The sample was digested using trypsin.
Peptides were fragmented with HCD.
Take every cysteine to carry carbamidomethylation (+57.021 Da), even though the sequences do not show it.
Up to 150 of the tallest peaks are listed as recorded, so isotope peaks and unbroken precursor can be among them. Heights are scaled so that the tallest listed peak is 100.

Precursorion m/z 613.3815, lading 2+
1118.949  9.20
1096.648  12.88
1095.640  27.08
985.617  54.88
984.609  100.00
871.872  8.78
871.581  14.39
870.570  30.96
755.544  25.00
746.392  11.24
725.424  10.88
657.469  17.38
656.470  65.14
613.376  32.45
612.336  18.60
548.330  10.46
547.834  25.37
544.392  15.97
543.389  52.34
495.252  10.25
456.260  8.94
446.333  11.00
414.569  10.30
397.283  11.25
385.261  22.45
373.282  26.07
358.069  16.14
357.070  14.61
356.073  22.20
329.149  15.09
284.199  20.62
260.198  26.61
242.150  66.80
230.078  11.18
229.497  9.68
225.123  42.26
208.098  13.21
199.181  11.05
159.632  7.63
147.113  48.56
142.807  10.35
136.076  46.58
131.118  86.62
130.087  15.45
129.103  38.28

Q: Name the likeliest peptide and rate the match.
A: {"LQNDVLGLLLK": "99%"}

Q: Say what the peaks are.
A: 129.10 is y1-H2O | 130.09 is y1-NH3 | 147.11 is y1 | 225.12 is b2-NH3 | 230.08 is internal-ND | 242.15 is b2 | 260.20 is y2 | 284.20 is internal-LGL | 329.15 is internal-NDV | 373.28 is y3 | 397.28 is internal-LGLL | 543.39 is y5 | 544.39 is y5 13C | 547.83 is y10-H2O 2+ | 613.38 is p 2+ | 656.47 is y6 | 657.47 is y6 13C | 755.54 is y7 | 870.57 is y8 | 984.61 is y9 | 985.62 is y9 13C | 1095.64 is y10-NH3 | 1096.65 is y10-NH3 13C